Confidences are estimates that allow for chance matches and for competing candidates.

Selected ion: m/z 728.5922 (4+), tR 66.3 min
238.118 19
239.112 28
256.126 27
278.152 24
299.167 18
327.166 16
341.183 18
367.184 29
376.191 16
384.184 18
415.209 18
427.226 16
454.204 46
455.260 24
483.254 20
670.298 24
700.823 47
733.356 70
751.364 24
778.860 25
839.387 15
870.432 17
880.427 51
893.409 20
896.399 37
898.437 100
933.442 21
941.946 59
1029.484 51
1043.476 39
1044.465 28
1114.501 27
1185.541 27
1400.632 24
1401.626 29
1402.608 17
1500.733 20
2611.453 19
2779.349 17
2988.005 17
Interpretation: THTNPLSFMPSAAGVGSAAAFGHSAEHMK [confident]
Mods: none
Formula: C126H191N37O39S2
Calculated mass: 2910.3541 Da
Mass error: -5.0 ppm
Cleavages seen: 15 of 28
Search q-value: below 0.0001
Taxon: Nitrospira moscoviensis
Precursor neutral mass: 2910.340 Da
Residues whose order the peaks leave open: T1-H2, T3-N4, P5-S7, S11-A13, G14-V15, G16-A18, H23-E26, M28-K29
Matched peaks: y2 at 278.15 | y3 at 415.21 | y7 at 839.39 | y8 at 896.40 | y9 at 1043.48 | y10 at 1114.50 | y11 at 1185.54 | y14 at 1400.63 | y14++ at 700.82 | y16++ at 778.86 | y19++ at 893.41 | y20++ at 941.95 | b2 at 239.11 | b4 at 454.20 | b7 at 751.36 | b7++ at 376.19 | b8 at 898.44 | b9 at 1029.48 | y20-NH3++ at 933.44 | b7-H2O at 733.36 | b7-H2O++ at 367.18 | b8-H2O at 880.43 | internal PSA-H2O at 238.12 | internal PSA at 256.13 | internal PSAA at 327.17 | internal PSAAG at 384.18 | internal PSAAGV at 483.25 | y14 M+1 at 1401.63

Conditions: The biological material was derived from Nitrospira moscoviensis. Protease for the digest: trypsin. MS/MS acquired on Q Exactive.